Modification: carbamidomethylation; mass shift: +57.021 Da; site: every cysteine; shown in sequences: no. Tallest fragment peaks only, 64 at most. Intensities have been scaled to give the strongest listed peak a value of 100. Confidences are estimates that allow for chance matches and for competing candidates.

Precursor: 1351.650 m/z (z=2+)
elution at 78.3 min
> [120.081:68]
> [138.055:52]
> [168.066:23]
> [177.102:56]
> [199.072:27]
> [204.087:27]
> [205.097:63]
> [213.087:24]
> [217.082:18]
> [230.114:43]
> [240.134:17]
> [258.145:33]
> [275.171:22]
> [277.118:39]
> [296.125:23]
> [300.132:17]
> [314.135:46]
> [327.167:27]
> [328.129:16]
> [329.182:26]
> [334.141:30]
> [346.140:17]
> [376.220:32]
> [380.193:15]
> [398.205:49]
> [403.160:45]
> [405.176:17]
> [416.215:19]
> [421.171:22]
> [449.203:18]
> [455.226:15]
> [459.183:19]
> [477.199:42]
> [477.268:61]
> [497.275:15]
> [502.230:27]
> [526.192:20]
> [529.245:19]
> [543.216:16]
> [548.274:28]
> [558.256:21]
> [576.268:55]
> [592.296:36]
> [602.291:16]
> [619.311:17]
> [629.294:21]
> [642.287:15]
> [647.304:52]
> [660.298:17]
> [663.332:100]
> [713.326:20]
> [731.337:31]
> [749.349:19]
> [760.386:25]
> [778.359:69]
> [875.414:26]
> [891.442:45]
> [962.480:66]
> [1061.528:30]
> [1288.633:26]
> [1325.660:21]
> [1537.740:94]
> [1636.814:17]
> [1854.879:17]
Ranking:
* GFESVSAAVSMVPDTYVALDADTTQK 99%
Bonds covered: 16 of 25; Protein match: Probable transcriptional regulatory protein TDE_1487 (TDE_1487, P62042); Protein positions: 191-216; Species: Treponema denticola; Order taken from the database: G1-F2, V5-A8, S10-M11, P13-D14, T15-V17, Q25-K26
Fragment ions:
y6	663.332
y14	1537.740
y7	778.359
immonium F	120.081
y9	962.480
b2	205.097
y4	477.268
a2	177.102
internal-PDTYV	576.268
internal-PDTYVA	647.304
internal-PDT	314.135
y8	891.442
b4-H2O	403.160
internal-TQ	230.114
internal-PDTY	477.199
internal-FE	277.118
y5	592.296
y2-NH3	258.145
y3	376.220
b8-H2O	731.337
b3	334.141
internal-ES-H2O	199.072
b5-H2O	502.230
internal-VSAA	329.182
internal-PD	213.087
internal-PDT-H2O	296.125
b4	421.171
y2	275.171
y12	1325.660
b8	749.349
internal-ES	217.082
y15	1636.814
y17	1854.879
b7-H2O	660.298

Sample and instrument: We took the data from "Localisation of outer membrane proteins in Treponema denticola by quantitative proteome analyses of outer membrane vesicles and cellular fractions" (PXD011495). The sample under study is from Treponema denticola ATCC 35405. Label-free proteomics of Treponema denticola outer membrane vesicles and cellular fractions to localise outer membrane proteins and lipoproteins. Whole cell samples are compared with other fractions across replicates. The sample: strain: ATCC 35405. The protein sample was treated with trypsin for digestion. Mass spectrometer Q Exactive, fragmentation HCD.